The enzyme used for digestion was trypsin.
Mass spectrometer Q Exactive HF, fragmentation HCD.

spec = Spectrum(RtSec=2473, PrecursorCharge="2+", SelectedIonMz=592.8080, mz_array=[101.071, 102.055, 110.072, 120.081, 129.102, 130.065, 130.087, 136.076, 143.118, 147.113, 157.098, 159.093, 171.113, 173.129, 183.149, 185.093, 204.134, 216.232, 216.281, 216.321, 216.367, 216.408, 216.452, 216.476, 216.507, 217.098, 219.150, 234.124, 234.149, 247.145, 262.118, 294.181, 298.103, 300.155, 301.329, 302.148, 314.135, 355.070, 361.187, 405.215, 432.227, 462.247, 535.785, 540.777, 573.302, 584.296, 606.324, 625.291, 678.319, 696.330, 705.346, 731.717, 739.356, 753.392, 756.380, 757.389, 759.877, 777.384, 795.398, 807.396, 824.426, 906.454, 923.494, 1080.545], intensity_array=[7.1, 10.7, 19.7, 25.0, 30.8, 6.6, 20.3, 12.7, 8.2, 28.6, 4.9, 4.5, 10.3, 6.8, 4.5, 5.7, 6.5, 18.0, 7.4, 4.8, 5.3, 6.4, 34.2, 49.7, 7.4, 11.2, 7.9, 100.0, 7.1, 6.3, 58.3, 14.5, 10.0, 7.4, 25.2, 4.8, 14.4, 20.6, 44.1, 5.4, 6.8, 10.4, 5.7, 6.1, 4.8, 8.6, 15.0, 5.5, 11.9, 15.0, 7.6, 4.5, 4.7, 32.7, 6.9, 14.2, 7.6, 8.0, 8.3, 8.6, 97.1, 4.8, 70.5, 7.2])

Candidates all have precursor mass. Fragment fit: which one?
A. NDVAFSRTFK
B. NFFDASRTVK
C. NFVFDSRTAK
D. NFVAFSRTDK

NFVAFSRTDK, choice D. For the b and y ions, the match counts are 3 for A, 5 for B, 7 for C and 10 for D.

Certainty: almost certain, 99%
Matched peaks: {"120.08": "immonium F", "129.10": "y1-18", "130.09": "y1-17", "143.12": "int. VA-28", "147.11": "y1", "171.11": "int. VA", "219.15": "int. FV-28", "234.12": "a2", "247.15": "int. FV", "262.12": "b2", "361.19": "b3", "405.22": "int. VAFS", "432.23": "b4", "462.25": "b8^2", "535.79": "y9^2", "584.30": "prec-17^2", "606.32": "y5", "753.39": "y6", "807.40": "y7-17", "824.43": "y7", "906.45": "b8-17", "923.49": "y8"}